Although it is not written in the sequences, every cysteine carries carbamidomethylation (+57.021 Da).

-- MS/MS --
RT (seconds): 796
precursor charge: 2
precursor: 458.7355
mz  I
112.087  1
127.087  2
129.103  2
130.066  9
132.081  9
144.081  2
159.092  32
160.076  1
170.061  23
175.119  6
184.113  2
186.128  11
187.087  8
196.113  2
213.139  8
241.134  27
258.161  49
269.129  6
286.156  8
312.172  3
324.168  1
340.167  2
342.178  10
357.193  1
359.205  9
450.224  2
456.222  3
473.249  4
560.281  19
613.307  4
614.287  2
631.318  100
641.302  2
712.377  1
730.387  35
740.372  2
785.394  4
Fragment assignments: immonium R-NH3 at 112.09, immonium W at 159.09, y1 at 175.12, a2 at 258.16, b2 at 286.16, y3-NH3 at 342.18, b3 at 357.19, y3 at 359.21, precursor-NH3^2 at 450.22, y4-NH3 at 456.22, y4 at 473.25, y5 at 560.28, y6-H2O at 613.31, y6-NH3 at 614.29, y6 at 631.32, y7-H2O at 712.38, y7 at 730.39
Matches: {"WVASNPSR": "confident, 99%"}
Modifications: none
Molecular formula: C40H61N13O12
Precursor error: +0.2 ppm
Share of listed intensity explained: 70%
Measured neutral mass: 915.456 Da
Residues the ladder does not order: P6-S7

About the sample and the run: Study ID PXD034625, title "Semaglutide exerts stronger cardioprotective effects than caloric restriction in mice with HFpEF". Source organism: Mus musculus. Experimental condition: material: blood plasma. Enzyme: trypsin. The fragmentation method was HCD.